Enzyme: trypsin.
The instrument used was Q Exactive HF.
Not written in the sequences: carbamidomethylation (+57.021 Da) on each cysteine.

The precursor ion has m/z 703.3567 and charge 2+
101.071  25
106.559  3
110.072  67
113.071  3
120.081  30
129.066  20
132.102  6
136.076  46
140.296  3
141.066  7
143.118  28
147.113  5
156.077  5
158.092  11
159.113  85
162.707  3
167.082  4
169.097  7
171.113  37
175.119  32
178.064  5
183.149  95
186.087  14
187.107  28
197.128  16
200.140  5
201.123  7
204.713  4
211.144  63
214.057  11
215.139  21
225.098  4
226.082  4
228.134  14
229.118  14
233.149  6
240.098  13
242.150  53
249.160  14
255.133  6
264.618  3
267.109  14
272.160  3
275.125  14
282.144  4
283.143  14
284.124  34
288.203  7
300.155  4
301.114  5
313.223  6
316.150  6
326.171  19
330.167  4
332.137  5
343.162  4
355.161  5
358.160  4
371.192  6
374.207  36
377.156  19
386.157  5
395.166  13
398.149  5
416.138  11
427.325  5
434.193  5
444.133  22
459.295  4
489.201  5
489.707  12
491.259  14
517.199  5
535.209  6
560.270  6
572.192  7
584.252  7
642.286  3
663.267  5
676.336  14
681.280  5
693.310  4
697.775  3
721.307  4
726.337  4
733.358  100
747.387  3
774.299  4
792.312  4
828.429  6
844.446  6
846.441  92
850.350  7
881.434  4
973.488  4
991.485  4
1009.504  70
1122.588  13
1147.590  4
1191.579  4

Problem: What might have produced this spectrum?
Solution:
* ADPLYLGNAGTASR [0.99]

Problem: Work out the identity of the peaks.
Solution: 733.358 y8 | 846.441 y9 | 1009.504 y10 | 136.076 immonium Y | 374.207 int PLY | 284.124 b3 | 175.119 y1 | 326.171 int DPL | 676.336 y7 | 491.259 y5 | 1122.588 y11 | 158.092 y1-NH3 | 560.270 b5 | 828.429 y9-H2O | 991.485 y10-H2O